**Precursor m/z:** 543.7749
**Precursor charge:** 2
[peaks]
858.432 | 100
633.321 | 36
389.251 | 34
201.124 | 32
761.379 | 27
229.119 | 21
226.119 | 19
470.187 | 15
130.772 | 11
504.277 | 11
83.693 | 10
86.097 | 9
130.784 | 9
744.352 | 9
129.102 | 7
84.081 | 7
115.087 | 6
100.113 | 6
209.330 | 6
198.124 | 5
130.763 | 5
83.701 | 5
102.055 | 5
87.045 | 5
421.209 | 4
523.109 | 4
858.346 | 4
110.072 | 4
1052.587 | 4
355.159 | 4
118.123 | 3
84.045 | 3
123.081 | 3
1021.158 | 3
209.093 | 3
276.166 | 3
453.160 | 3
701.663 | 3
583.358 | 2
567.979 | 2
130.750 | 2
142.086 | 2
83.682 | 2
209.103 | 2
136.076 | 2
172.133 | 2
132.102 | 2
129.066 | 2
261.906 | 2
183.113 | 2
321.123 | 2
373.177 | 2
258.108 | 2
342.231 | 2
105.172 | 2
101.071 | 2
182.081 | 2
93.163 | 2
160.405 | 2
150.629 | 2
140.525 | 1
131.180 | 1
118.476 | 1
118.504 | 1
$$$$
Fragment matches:
y1: 132.102
y3: 389.251
y4: 504.277
y5: 633.321
y6: 761.379
y7: 858.432
b2: 229.119
y6-NH3: 744.352
y7-NH3^2: 421.209
a2: 201.124
internal PQ-CO: 198.124
internal PQ: 226.119
internal QE: 258.108
internal EPQ: 355.159
internal PQED: 470.187
E-H2O immonium: 84.045
L/I immonium: 86.097
Q immonium: 101.071
E immonium: 102.055
Rank 1: VEPQEDTRL (confidence 0.99)
Elemental formula: C45H75N13O18 | Error: -0.1 ppm | Matched intensity: 68% | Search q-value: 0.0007

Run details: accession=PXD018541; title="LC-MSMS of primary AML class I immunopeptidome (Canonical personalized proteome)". Sample: Homo sapiens. The sample: material: leukemic blasts; clinical group: acute myeloid leukemia; extract: MHC class I peptides. These are peptides measured without any protease digest. The instrument was Q Exactive HF.